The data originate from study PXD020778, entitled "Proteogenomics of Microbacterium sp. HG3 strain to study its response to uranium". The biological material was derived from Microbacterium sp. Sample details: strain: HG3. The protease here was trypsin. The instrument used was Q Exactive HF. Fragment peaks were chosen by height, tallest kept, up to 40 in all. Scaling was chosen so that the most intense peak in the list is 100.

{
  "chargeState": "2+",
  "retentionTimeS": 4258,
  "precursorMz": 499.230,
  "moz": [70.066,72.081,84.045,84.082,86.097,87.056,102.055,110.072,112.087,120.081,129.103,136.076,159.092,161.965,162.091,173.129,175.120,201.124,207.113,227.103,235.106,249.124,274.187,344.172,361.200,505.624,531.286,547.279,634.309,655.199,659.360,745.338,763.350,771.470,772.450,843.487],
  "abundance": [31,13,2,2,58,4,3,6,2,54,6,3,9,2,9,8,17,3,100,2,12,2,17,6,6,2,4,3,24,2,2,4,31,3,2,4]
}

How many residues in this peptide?
The peptide has 7 residues.

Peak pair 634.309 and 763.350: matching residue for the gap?
Gap: 129.041 | Match: glutamate (E) | Residue mass: 129.043

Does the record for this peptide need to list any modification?
Negative.

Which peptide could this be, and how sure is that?
SFESWWR
Match confidence: 99%
Close rivals: none

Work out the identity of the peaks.
imm(E-H2O) (84.05) | imm(E) (102.06) | imm(R-NH3) (112.09) | imm(F) (120.08) | imm(W) (159.09) | y1 (175.12) | a2 (207.11) | b2 (235.11) | y2-NH3 (344.17) | y2 (361.20) | y3 (547.28) | y4 (634.31) | y5-H2O (745.34) | y5 (763.35)

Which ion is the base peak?
The peak at m/z 207.113 belongs to a2, i.e. the first 2 residues (SF), charge 1+, minus CO.

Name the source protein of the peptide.
ATP-dependent RNA helicase HrpA (hrpA, A0ACD4B3C7, Microbacterium maritypicum), residues 796 to 802.

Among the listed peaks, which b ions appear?
b2.